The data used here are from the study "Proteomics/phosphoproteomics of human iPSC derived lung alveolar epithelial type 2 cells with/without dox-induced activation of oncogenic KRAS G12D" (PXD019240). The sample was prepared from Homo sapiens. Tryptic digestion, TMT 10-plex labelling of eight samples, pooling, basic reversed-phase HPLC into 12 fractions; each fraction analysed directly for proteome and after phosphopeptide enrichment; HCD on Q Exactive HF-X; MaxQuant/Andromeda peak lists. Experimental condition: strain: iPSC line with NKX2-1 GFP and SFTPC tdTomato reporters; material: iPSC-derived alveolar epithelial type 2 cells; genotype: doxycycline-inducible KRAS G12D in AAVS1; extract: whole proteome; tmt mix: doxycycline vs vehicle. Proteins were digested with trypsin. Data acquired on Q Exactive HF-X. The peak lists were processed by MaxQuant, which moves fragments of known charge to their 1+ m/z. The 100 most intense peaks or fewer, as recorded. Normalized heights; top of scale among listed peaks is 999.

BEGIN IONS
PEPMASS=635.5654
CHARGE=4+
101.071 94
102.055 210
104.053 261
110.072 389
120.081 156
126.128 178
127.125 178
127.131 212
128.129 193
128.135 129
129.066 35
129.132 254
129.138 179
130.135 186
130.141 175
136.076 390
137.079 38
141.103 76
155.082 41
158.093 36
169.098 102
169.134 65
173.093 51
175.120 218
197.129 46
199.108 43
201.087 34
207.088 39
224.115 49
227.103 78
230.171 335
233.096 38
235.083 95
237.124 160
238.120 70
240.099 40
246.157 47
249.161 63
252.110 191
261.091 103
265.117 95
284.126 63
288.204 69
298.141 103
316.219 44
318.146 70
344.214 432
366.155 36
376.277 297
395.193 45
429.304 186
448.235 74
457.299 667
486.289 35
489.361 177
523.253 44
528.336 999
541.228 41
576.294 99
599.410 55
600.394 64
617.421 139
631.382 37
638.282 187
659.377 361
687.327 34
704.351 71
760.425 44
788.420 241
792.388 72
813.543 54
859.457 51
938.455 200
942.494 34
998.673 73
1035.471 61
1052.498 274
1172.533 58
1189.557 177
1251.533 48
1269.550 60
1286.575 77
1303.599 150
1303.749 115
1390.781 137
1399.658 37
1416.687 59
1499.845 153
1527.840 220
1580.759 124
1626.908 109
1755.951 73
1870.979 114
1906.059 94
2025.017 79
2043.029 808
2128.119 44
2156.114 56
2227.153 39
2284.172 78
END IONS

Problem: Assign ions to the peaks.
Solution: 101.071 Q immonium, 102.055 E immonium, 104.053 M immonium, 110.072 H immonium, 120.081 F immonium, 126.128 tag reporter, 127.125 tag reporter, 127.131 tag reporter, 128.129 tag reporter, 128.135 tag reporter, 129.132 tag reporter, 129.138 tag reporter, 130.135 tag reporter, 130.141 tag reporter, 136.076 Y immonium, 137.079 Y immonium iso1, 155.082 int AT-H2O, 158.093 y1-NH3, 173.093 int AT, 175.120 y1, 201.087 int EA, 224.115 int NH-CO, 230.171 cleaved tag, 233.096 int ME-CO, 237.124 int TY-CO, 252.110 int NH, 261.091 int ME, 265.117 int TY, 288.204 y2, 316.219 a1, 344.214 b1, 366.155 int NHN, 429.304 a2, 448.235 y3, 457.299 b2, 528.336 b3, 576.294 y4, 631.382 a4, 659.377 b4, 687.327 y5-NH3, 704.351 y5, 760.425 a5, 788.420 b5, 859.457 b6, 938.455 y7, 942.494 b7-H2O, 1035.471 y8-NH3, 1052.498 y8, 1172.533 y9-NH3, 1189.557 y9, 1286.575 y10-NH3, 1303.599 y10, 1399.658 y11-NH3, 1416.687 y11

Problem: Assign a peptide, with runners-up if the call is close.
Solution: [+229.1629]-NLAMEATYINHNFSQQC[+57.0215]LR (high, 99%)

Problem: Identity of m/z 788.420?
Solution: The peak at m/z 788.420 belongs to b5, i.e. the first 5 residues (NLAME), charge 1+.